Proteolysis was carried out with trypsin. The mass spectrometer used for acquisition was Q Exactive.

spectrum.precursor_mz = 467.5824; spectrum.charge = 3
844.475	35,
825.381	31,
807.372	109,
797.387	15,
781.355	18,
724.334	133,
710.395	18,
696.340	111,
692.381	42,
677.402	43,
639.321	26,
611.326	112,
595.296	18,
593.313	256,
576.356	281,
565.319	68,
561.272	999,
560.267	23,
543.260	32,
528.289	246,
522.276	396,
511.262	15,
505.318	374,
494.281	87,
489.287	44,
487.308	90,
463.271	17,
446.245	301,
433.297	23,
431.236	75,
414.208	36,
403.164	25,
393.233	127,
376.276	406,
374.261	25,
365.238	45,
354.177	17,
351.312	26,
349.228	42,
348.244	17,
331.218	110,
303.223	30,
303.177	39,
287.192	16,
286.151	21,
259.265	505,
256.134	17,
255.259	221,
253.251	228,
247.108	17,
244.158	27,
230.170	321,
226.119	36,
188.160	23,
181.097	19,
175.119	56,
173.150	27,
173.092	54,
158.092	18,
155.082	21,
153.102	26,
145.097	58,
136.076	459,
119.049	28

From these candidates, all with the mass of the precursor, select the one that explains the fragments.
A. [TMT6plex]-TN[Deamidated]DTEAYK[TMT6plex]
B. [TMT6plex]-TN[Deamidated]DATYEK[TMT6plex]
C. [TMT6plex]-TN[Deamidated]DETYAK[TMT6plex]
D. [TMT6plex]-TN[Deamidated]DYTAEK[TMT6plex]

D, which is [TMT6plex]-TN[Deamidated]DYTAEK[TMT6plex]. Matched b and y ion counts: 4 for A, 5 for B, 4 for C and 9 for D.

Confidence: confident, 99%
What each peak is: 376.276 [y_1], 505.318 [y_2], 576.356 [y_3], 677.402 [y_4], 331.218 [b_1], 446.245 [b_2], 561.272 [b_3], 724.334 [b_4], 825.381 [b_5], 487.308 [y_2-H2O], 244.158 [y_2-H2O^2], 543.260 [b_3-H2O], 807.372 [b_5-H2O], 303.223 [a_1], 696.340 [a_4], 797.387 [a_5], 145.097 [internal-TA-CO], 155.082 [internal-TA-H2O], 173.092 [internal-TA], 136.076 [immonium Y], 230.170 [intact tag]